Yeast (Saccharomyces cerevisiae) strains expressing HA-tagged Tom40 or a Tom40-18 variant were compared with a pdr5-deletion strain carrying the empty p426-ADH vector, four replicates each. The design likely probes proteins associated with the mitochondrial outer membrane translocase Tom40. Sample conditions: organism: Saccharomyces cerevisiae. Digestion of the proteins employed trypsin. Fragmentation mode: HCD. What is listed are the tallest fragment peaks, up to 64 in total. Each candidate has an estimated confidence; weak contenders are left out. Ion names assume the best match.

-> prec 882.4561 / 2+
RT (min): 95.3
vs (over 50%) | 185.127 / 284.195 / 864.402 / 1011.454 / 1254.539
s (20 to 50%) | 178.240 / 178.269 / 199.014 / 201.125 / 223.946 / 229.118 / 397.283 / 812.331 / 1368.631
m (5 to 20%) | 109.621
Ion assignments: b2 185.13; b3 284.20; b4 397.28; y8 864.40; y9 1011.45; y11 1254.54
Proposed peptide: IAVILNEFGDSSEIEK
Confidence: 90%
Close rivals: none
Theoretical neutral mass: 1762.8989 Da | Precursor error: -0.7 ppm | Intensity explained: 59% | Cleavages seen: 6 of 15 | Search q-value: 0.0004 | Stretches of unproven order: I1-A2, N6-E7, G9-K16